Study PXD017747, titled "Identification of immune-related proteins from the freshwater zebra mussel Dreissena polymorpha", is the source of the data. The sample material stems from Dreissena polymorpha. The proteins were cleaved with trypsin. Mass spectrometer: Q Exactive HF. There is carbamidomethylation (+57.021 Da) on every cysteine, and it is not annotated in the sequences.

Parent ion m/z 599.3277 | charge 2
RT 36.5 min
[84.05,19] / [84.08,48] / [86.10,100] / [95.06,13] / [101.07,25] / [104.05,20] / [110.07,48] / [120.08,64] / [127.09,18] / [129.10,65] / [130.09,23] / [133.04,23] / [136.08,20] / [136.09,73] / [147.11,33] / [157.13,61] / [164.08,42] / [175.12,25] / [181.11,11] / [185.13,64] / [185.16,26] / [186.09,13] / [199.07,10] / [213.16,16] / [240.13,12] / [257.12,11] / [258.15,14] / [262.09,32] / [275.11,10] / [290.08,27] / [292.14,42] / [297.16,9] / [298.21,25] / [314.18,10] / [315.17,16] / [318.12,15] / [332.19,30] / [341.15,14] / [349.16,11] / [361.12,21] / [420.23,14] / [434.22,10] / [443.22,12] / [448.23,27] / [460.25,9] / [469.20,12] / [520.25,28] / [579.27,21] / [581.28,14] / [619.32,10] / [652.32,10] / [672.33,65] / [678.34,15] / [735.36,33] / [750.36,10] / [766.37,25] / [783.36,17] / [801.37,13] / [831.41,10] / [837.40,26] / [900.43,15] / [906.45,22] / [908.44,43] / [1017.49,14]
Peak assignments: 147.11 -> y1+; 332.19 -> y3+; 460.25 -> y4+; 672.33 -> y6+; 801.37 -> y7+; 900.43 -> y8+; 185.13 -> b2+; 298.21 -> b3+; 129.10 -> y1-H2O+; 130.09 -> y1-NH3+; 315.17 -> y3-NH3+; 443.22 -> y4-NH3+; 783.36 -> y7-H2O+; 157.13 -> a2+; 341.15 -> PDQ internal; 469.20 -> PDQQ internal; 84.05 -> imm. E-H2O; 84.08 -> imm. K-NH3; 86.10 -> imm. L/I; 101.07 -> imm. Q
ID: AIIVEPDQQGK
Confidence: firm
Elemental formula: C52H88N14O18; Precursor error: +0.6 ppm; Backbone bonds with an ion: 7 of 10
Further peaks fit a co-eluting peptide: CEAANAFVCR (2+, m/z 599.26): 175.12 -> y1+; 290.08 -> b2+; 361.12 -> b3+; 434.22 -> y3+; 581.28 -> y4+; 652.32 -> y5+; 766.37 -> y6+; 837.40 -> y7+; 908.44 -> y8+